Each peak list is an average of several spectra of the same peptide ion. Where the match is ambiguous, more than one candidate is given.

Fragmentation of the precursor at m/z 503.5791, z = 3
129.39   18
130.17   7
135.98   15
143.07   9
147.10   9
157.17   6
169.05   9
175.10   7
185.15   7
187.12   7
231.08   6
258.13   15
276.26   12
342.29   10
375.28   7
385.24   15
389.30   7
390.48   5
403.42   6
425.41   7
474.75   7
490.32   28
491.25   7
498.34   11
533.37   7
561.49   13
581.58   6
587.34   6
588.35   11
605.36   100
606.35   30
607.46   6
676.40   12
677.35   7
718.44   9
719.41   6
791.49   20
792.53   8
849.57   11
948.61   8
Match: RFADDLDDATIEK
ID confidence: 0.99
Runners-up: -
PTMs: none
Theoretical neutral mass: 1507.7155 Da
Cleavages seen: 8 of 12
Peak identities: y1 (147.10); y2 (276.26); y3 (389.30); y5 (561.49); y6 (676.40); y7 (791.49); b3 (375.28); b5 (605.36); b6 (718.44); b8 (948.61); b8++ (474.75); y2-H2O (258.13); b5-H2O (587.34); b5-NH3 (588.35); b4 or y4 (490.32); b5 iso1 (606.35); y6 iso1 (677.35); y7 iso1 (792.53)

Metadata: The biological material was derived from Zea mays. Fragmentation | HCD. Fragment tolerance: 0.5 m/z.